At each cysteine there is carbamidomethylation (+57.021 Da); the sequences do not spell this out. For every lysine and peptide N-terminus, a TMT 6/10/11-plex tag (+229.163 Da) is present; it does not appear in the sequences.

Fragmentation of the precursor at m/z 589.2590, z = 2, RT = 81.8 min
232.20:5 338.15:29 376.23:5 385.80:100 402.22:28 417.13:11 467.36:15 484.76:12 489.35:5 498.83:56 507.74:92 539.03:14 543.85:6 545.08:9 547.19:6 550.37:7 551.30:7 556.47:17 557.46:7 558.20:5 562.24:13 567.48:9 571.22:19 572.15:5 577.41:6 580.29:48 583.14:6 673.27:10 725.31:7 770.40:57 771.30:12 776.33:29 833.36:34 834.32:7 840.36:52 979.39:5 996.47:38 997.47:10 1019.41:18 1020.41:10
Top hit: GDCYDRY - 0.95
Elemental formula: C47[13C]4H73N12[15N]O17S | Mass error: -3.2 ppm | Cleavages seen: 5 of 6 | From protein: NADH dehydrogenase [ubiquinone] iron-sulfur protein 2, mitochondrial (Ndufs2, Q641Y2) | Residues: 324-330 | Species: Rattus norvegicus | Measured neutral mass: 1176.503 Da | Residues whose order the peaks leave open: G1-D2
Assigned peaks: 338.15 [y2], 776.33 [y5], 402.22 [b2], 562.24 [b3], 725.31 [b4], 840.36 [b5], 996.47 [b6], 498.83 [b6++], 979.39 [b6-NH3], 580.29 [parent-H2O++], 997.47 [b6 isotope]

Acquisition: Sample organism: Rattus norvegicus. The digest was prepared with trypsin. Instrument: Orbitrap Fusion Lumos (fragmentation by CID). Fragments were measured at unit resolution, so match them within 0.5 m/z.